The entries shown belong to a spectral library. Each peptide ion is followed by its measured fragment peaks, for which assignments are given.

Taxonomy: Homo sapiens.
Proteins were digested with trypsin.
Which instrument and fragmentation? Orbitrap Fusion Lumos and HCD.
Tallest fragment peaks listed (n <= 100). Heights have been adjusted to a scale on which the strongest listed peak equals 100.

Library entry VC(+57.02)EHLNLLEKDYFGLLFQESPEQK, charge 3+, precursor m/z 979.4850
- [159.090, 10]
- [175.119, 14]
- [199.108, 11] <int(PE-CO)>
- [200.139, 12] <int(LN-CO)>
- [223.155, 11] <int(HL-CO)>
- [226.119, 11]
- [227.102, 20] <int(PE)>
- [228.099, 13]
- [228.134, 14] <int(LN)>
- [251.149, 13] <int(HL)>
- [257.160, 11] <y2-H2O>
- [258.143, 18] <y2-NH3>
- [275.171, 18] <y2>
- [283.141, 11]
- [311.136, 19]
- [341.145, 20]
- [347.186, 9]
- [369.177, 11]
- [387.096, 16]
- [410.203, 15]
- [426.238, 14]
- [437.197, 10]
- [454.232, 19]
- [472.180, 12]
- [500.183, 11]
- [501.267, 55] <y4>
- [526.208, 19] <b4>
- [544.279, 11] <y9-H2O^2+>
- [566.368, 17]
- [588.299, 40] <y5>
- [611.297, 10] <a5>
- [639.295, 26] <b5>
- [642.322, 11]
- [676.339, 29] <b11^2+>
- [717.342, 21] <y6>
- [728.900, 17]
- [729.416, 10]
- [738.425, 10]
- [744.368, 11]
- [749.358, 23] <b12-NH3^2+>
- [753.349, 23] <b6>
- [757.868, 13] <b12^2+>
- [758.381, 9]
- [808.916, 12]
- [825.453, 14]
- [828.375, 15] <y7-NH3>
- [829.409, 28]
- [831.409, 11] <b13^2+>
- [845.407, 33] <y7>
- [846.399, 17]
- [854.419, 10]
- [860.422, 14]
- [866.420, 40] <b7>
- [887.417, 12]
- [902.460, 17]
- [907.435, 14] <b15-H2O^2+>
- [915.454, 12]
- [916.463, 12] <b15^2+>
- [916.959, 19] <b15^2+ iso1>
- [921.985, 45]
- [926.456, 13]
- [929.447, 10]
- [950.986, 10]
- [959.016, 11]
- [959.503, 11]
- [970.007, 13]
- [970.971, 33] <y16-NH3^2+>
- [972.989, 13] <b16^2+>
- [973.515, 17]
- [992.471, 84] <y8>
- [1026.467, 11]
- [1046.540, 14] <b17^2+>
- [1058.540, 11]
- [1088.522, 10] <y9-NH3>
- [1105.552, 56] <y9>
- [1107.535, 15]
- [1108.552, 63] <b9>
- [1117.565, 27]
- [1175.577, 12]
- [1180.588, 14]
- [1203.590, 57]
- [1204.595, 100]
- [1215.597, 15]
- [1218.627, 25] <y10>
- [1219.628, 26] <b10-NH3>
- [1228.606, 11]
- [1268.621, 20]
- [1275.658, 72] <y11>
- [1331.661, 14] <b22^2+>
- [1332.679, 20]
- [1346.689, 12]
- [1369.665, 34]
- [1385.756, 18]
- [1422.718, 30] <y12>
- [1468.738, 23] <prec^2+>
- [1479.772, 16]
- [1491.658, 29]
- [1571.872, 26]
- [1616.829, 15]
- [1706.912, 20]
ID confidence: very high

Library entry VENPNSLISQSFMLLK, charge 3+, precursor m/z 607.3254
- [147.113, 11] <y1>
- [159.091, 9]
- [173.128, 16]
- [175.119, 27]
- [178.224, 7]
- [183.148, 9]
- [197.129, 9]
- [199.180, 6]
- [201.123, 33] <a2>
- [211.144, 8]
- [212.103, 13]
- [215.139, 7]
- [216.098, 14]
- [217.136, 6]
- [221.128, 9]
- [226.082, 15]
- [227.176, 10]
- [228.135, 7]
- [229.118, 19] <b2>
- [233.165, 9]
- [235.108, 7]
- [240.983, 7]
- [242.151, 11]
- [243.109, 21]
- [247.109, 6]
- [249.124, 9]
- [260.197, 18] <y2>
- [261.159, 6]
- [281.125, 8] <int(PNS-H2O)>
- [282.180, 9]
- [297.157, 7]
- [299.137, 9] <int(PNS)>
- [303.178, 9]
- [312.149, 8]
- [321.147, 8]
- [343.161, 9] <b3>
- [348.193, 9]
- [354.685, 6]
- [366.150, 7] <int(SFM)>
- [369.138, 6]
- [373.283, 7] <y3>
- [376.187, 25]
- [381.212, 7]
- [394.208, 7]
- [411.212, 12]
- [412.221, 7] <int(PNSL)>
- [455.225, 8]
- [473.282, 12]
- [474.242, 14]
- [475.252, 8]
- [479.228, 6]
- [481.237, 7]
- [504.324, 11] <y4>
- [509.230, 9]
- [525.304, 8] <int(PNSLI)>
- [540.747, 8]
- [586.362, 6]
- [590.261, 11]
- [598.255, 7]
- [605.286, 10]
- [623.282, 21] <b6-H2O>
- [624.277, 16]
- [641.293, 25] <b6>
- [642.309, 10]
- [644.364, 7]
- [651.394, 14] <y5>
- [691.324, 9]
- [709.372, 7]
- [719.341, 8]
- [733.441, 8]
- [736.367, 13] <b7-H2O>
- [737.355, 11] <b7-NH3>
- [738.423, 44] <y6>
- [752.406, 7]
- [754.376, 40] <b7>
- [768.345, 7]
- [771.368, 8]
- [787.402, 8]
- [809.471, 7]
- [809.971, 9]
- [821.405, 9]
- [833.515, 7]
- [838.385, 9]
- [839.394, 33]
- [845.460, 12]
- [849.455, 16] <b8-H2O>
- [866.480, 20] <y7>
- [868.463, 9]
- [884.469, 6]
- [892.455, 10]
- [926.539, 9]
- [936.485, 15] <b9-H2O>
- [953.513, 100] <y8>
- [969.421, 11]
- [970.430, 30]
- [987.554, 8]
- [1031.537, 14]
- [1066.594, 32] <y9>
- [1102.567, 6]
- [1179.660, 7]
ID confidence: very high

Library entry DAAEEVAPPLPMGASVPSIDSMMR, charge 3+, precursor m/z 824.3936
- [159.076, 2] <a2>
- [159.091, 4]
- [175.119, 4] <y1>
- [185.092, 2] <int(PS)>
- [187.071, 4] <b2>
- [201.086, 5] <int(AE)>
- [229.099, 2] <int(PM)>
- [235.082, 2]
- [252.109, 5]
- [258.108, 7] <b3>
- [259.092, 3] <int(EE)>
- [266.150, 3] <int(APP)>
- [286.122, 4] <int(PMG)>
- [308.197, 8] <int(PPL)>
- [330.129, 4] <int(AEE)>
- [357.160, 6] <int(PMGA)>
- [365.193, 4]
- [379.235, 3] <int(APPL)>
- [387.153, 7] <b4>
- [389.147, 2]
- [390.722, 6]
- [426.180, 4]
- [429.202, 2] <int(AEEV)>
- [444.192, 2] <int(PMGAS)>
- [454.214, 2]
- [458.200, 2]
- [464.261, 2]
- [468.209, 2]
- [468.718, 14] <y8^2+>
- [500.241, 4]
- [516.195, 11] <b5>
- [524.233, 10] <y4>
- [525.244, 4]
- [526.229, 2]
- [536.287, 3] <int(PPLPM)>
- [557.256, 2]
- [570.240, 2]
- [587.241, 3]
- [593.311, 2] <int(PPLPMG)>
- [597.253, 3] <b6-H2O>
- [615.263, 11] <b6>
- [636.349, 2]
- [639.260, 5] <y5>
- [658.298, 2]
- [664.350, 7]
- [668.290, 2] <b7-H2O>
- [683.382, 3]
- [686.300, 14] <b7>
- [722.384, 2]
- [733.371, 12]
- [739.844, 5] <y14^2+>
- [751.383, 6]
- [752.353, 5]
- [753.368, 2]
- [780.436, 9]
- [804.424, 4]
- [806.440, 3]
- [815.923, 2]
- [816.418, 2]
- [822.436, 3]
- [832.439, 13]
- [839.375, 7] <y7>
- [850.449, 5]
- [884.436, 2] <y17-H2O^2+>
- [893.439, 38] <y17^2+>
- [903.472, 4]
- [911.477, 3]
- [918.420, 2] <y8-H2O>
- [919.404, 3] <y8-NH3>
- [921.471, 2]
- [929.464, 2]
- [936.428, 100] <y8>
- [939.451, 5]
- [947.492, 3]
- [948.495, 4]
- [975.491, 2]
- [979.492, 2]
- [993.490, 8] <b10>
- [1034.564, 3]
- [1035.505, 6] <y9>
- [1036.505, 10]
- [1040.501, 2]
- [1076.536, 2]
- [1077.539, 5]
- [1089.547, 2]
- [1111.538, 2]
- [1122.530, 9] <y10>
- [1147.618, 4]
- [1149.588, 4]
- [1163.602, 2]
- [1164.585, 2]
- [1193.576, 3] <y11>
- [1247.647, 3]
- [1250.588, 8] <y12>
- [1262.651, 2]
- [1294.648, 2]
- [1381.628, 2] <y13>
- [1382.626, 2] <y13 iso1>
- [1478.679, 14] <y14>
- [1688.811, 3] <y16>
ID confidence: very high

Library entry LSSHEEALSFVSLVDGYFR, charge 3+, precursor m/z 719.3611
- [159.092, 13]
- [169.134, 4]
- [173.129, 35] <a2>
- [175.119, 11] <y1>
- [183.150, 5]
- [185.165, 5]
- [187.108, 4] <int(VS)>
- [201.124, 30] <b2>
- [207.113, 6] <int(SF-CO)>
- [217.082, 11]
- [219.150, 5]
- [235.108, 5] <int(SF)>
- [305.163, 4] <y2-NH3>
- [314.209, 5]
- [316.166, 9] <int(SFV-H2O)>
- [322.188, 7] <y2>
- [326.172, 12]
- [330.169, 5]
- [334.177, 4] <int(SFV)>
- [403.198, 5]
- [468.725, 8] <b9-H2O^2+>
- [477.731, 4] <b9^2+>
- [485.249, 5] <y3>
- [526.307, 5]
- [528.264, 4]
- [536.307, 6]
- [537.271, 4]
- [540.298, 4]
- [542.272, 60] <y4>
- [542.763, 4]
- [549.296, 25]
- [551.267, 7] <b10^2+>
- [635.309, 11] <b12-H2O^2+>
- [639.395, 4]
- [641.399, 4]
- [644.313, 7] <b12^2+>
- [655.331, 5]
- [656.266, 12]
- [657.299, 71] <y5>
- [683.300, 7] <b6>
- [732.428, 4]
- [752.396, 4]
- [754.338, 22] <b7>
- [756.366, 82] <y6>
- [770.438, 4]
- [772.413, 5]
- [774.359, 4]
- [786.412, 5]
- [802.453, 7]
- [803.334, 17]
- [823.359, 7]
- [839.422, 4] <a8>
- [841.374, 4]
- [865.461, 9]
- [867.420, 27] <b8>
- [869.447, 31] <y7>
- [873.486, 7]
- [887.442, 5]
- [897.462, 6]
- [899.479, 8]
- [907.982, 6]
- [922.422, 6]
- [926.475, 4]
- [933.472, 4]
- [936.440, 44] <b9-H2O>
- [943.503, 9]
- [950.400, 15]
- [951.415, 6]
- [954.451, 33] <b9>
- [956.480, 100] <y8>
- [970.428, 11]
- [987.023, 10]
- [987.531, 16]
- [988.450, 4]
- [1000.524, 9]
- [1010.520, 5]
- [1037.429, 18]
- [1043.539, 4]
- [1055.545, 22] <y9>
- [1061.573, 5]
- [1073.524, 4] <a10>
- [1079.571, 4]
- [1083.509, 34] <b10-H2O>
- [1097.578, 35]
- [1100.615, 19]
- [1101.520, 21] <b10>
- [1124.461, 40]
- [1200.581, 7] <b11>
- [1202.595, 5]
- [1210.637, 6]
- [1213.685, 5]
- [1226.617, 4]
- [1237.542, 18]
- [1269.603, 22] <b12-H2O>
- [1287.617, 5] <b12>
- [1288.602, 4]
- [1289.637, 5] <y11>
- [1293.696, 12]
- [1300.732, 4]
- [1414.771, 6]
ID confidence: very high

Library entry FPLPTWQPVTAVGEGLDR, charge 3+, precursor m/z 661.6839
- [157.134, 22]
- [159.092, 31] <W immonium>
- [166.061, 18]
- [169.134, 18]
- [173.129, 23]
- [175.119, 49] <y1>
- [183.149, 21]
- [185.128, 25]
- [185.166, 17]
- [187.145, 12]
- [193.097, 16]
- [197.128, 21]
- [199.180, 30]
- [201.123, 23]
- [211.145, 16]
- [215.139, 18]
- [217.135, 18] <a2>
- [227.104, 22]
- [227.176, 18]
- [228.135, 14] <int(AVG)>
- [242.113, 29]
- [243.134, 15]
- [244.092, 25] <int(GEG)>
- [251.151, 30]
- [261.161, 16]
- [267.109, 13]
- [272.125, 36]
- [273.124, 24] <y2-NH3>
- [274.123, 13]
- [278.153, 25]
- [280.167, 16]
- [288.203, 22]
- [295.140, 16]
- [297.156, 15]
- [298.140, 23]
- [325.672, 24]
- [331.232, 13]
- [332.198, 30]
- [385.208, 23]
- [403.235, 15] <y3>
- [417.244, 15]
- [460.250, 16] <y4>
- [472.180, 13]
- [480.240, 17]
- [495.293, 18]
- [548.282, 27]
- [553.281, 27]
- [553.677, 14]
- [571.255, 16]
- [572.267, 18] <y5-NH3>
- [585.271, 17]
- [592.306, 13]
- [593.301, 15]
- [604.788, 25]
- [605.811, 14]
- [626.284, 13]
- [628.322, 15]
- [634.370, 13]
- [640.339, 23]
- [643.411, 13]
- [644.281, 37]
- [646.317, 62] <y6>
- [650.341, 60]
- [652.832, 16]
- [737.373, 25]
- [741.371, 16]
- [742.391, 14] <b6>
- [743.409, 14]
- [745.399, 17]
- [746.377, 13]
- [797.826, 14]
- [804.393, 13]
- [816.423, 13] <y8>
- [817.422, 21]
- [823.393, 14]
- [838.456, 14]
- [839.424, 16]
- [856.464, 26]
- [861.856, 13]
- [870.454, 48] <b7>
- [872.476, 24]
- [874.859, 21]
- [884.354, 14]
- [903.442, 20]
- [916.941, 23]
- [917.455, 100] <y9>
- [918.476, 17] <y17^2+>
- [926.518, 18]
- [942.470, 15]
- [943.485, 22]
- [952.537, 13]
- [984.482, 16]
- [1028.565, 16]
- [1071.516, 34]
- [1097.568, 25]
- [1098.597, 39]
- [1111.596, 13]
- [1113.578, 13] <y11>
- [1210.585, 17]
- [1211.657, 15]
ID confidence: very high

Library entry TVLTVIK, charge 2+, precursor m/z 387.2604
- [86.097, 38] <L/I immonium>
- [101.071, 9]
- [102.055, 3]
- [110.072, 9]
- [120.081, 17]
- [127.087, 6]
- [128.107, 4]
- [129.066, 3]
- [129.103, 28] <y1-H2O>
- [130.050, 4]
- [130.086, 10] <y1-NH3>
- [136.076, 11]
- [141.103, 3]
- [142.123, 5]
- [143.118, 9]
- [145.097, 5]
- [147.113, 25] <y1>
- [152.107, 3]
- [155.082, 3]
- [155.118, 4]
- [157.134, 2]
- [158.093, 4]
- [159.092, 3]
- [159.113, 4]
- [169.134, 3]
- [171.077, 4]
- [173.092, 26]
- [173.129, 100] <a2>
- [175.119, 28]
- [182.129, 6]
- [183.113, 3] <b2-H2O>
- [185.092, 3]
- [185.165, 8]
- [187.108, 4]
- [187.144, 33]
- [197.092, 58]
- [197.129, 11]
- [199.181, 5]
- [201.124, 21] <b2>
- [204.135, 4]
- [210.125, 2]
- [213.088, 3]
- [213.160, 5]
- [215.103, 32]
- [215.140, 13]
- [217.137, 4]
- [227.176, 2]
- [228.135, 4]
- [230.114, 2]
- [240.135, 17]
- [242.150, 4]
- [242.187, 4] <y2-H2O>
- [245.129, 3]
- [246.127, 5]
- [248.161, 2]
- [249.161, 3]
- [256.130, 4]
- [258.146, 5]
- [260.198, 25] <y2>
- [267.114, 2]
- [268.130, 53]
- [271.177, 4]
- [272.173, 9]
- [274.140, 13]
- [286.141, 13]
- [288.205, 2]
- [296.198, 30] <b3-H2O>
- [299.172, 7]
- [306.161, 4]
- [310.176, 3]
- [314.208, 10] <b3>
- [317.219, 10]
- [323.173, 2]
- [341.183, 2]
- [359.266, 7] <y3>
- [369.180, 4]
- [399.298, 3]
- [400.220, 3]
- [404.226, 2]
- [423.261, 2]
- [427.271, 3]
- [428.253, 8]
- [435.272, 2]
- [445.278, 7]
- [460.314, 10] <y4>
- [473.284, 3]
- [476.267, 2]
- [517.308, 3]
- [531.321, 5]
- [555.387, 2] <y5-H2O>
- [558.362, 13]
- [559.325, 11]
- [564.247, 4]
- [573.398, 31] <y5>
- [589.349, 7]
- [630.374, 2]
- [659.404, 17]
- [669.392, 3]
- [672.464, 3] <y6>
- [745.405, 3]
ID confidence: very high